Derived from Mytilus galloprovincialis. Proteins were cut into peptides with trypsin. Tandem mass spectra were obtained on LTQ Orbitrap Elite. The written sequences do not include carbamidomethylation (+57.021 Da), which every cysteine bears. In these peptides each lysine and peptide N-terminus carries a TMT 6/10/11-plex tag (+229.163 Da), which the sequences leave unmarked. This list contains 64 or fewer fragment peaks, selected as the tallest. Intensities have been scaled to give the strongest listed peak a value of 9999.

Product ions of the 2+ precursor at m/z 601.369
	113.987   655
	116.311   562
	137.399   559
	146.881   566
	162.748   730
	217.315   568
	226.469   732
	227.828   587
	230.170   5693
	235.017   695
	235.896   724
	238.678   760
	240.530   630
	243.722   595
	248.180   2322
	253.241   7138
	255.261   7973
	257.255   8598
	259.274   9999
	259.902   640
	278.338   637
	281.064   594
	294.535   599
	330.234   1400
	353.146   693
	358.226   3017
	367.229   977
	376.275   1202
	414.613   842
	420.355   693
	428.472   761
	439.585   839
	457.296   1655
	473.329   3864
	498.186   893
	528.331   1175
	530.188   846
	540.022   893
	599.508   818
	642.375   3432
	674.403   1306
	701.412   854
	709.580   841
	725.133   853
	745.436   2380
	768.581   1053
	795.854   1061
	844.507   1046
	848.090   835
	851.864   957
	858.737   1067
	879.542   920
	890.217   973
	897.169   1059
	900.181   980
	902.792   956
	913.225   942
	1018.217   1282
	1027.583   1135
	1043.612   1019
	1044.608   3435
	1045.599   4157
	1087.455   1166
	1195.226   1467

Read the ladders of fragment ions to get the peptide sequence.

The precursor sits at m/z 601.369 with charge 2+, so the neutral mass is 1200.723 Da.

Starting from water plus a proton (19.018), the y series reads from the C-terminus:
y1 376.275: +357.257 = K(+229.16)
y2 473.329: +97.054 = P
y4 674.403: +201.074 = perhaps N + S (order unknown)
y5 745.436: +71.033 = A
y6 844.507: +99.071 = V
Spacing between the final y ion and MH+: 357.22 = Q with the terminal +229.16

The b series is read from the N-terminus and starts from a proton (1.007):
b1 358.226: +357.219 = Q with the terminal +229.16
b2 457.296: +99.070 = V
b3 528.331: +71.035 = A
b4 642.375: +114.044 = N
Delta mass, final b ion to full peptide (MH+ minus water): 541.35 = a stretch of undetermined residues

The complement of y 473.329 lies 87.03 from b 642.375: S

QVANSPK is the matched peptide, and its calculated mass is 1200.723 Da.

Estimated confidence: 99%
What each peak is:
ion	m/z
whole tag	230.170
y2	473.329
b4	642.375
b1	358.226
y5	745.436
b2	457.296
a1	330.234
y4	674.403
y1	376.275
b3	528.331
y6	844.507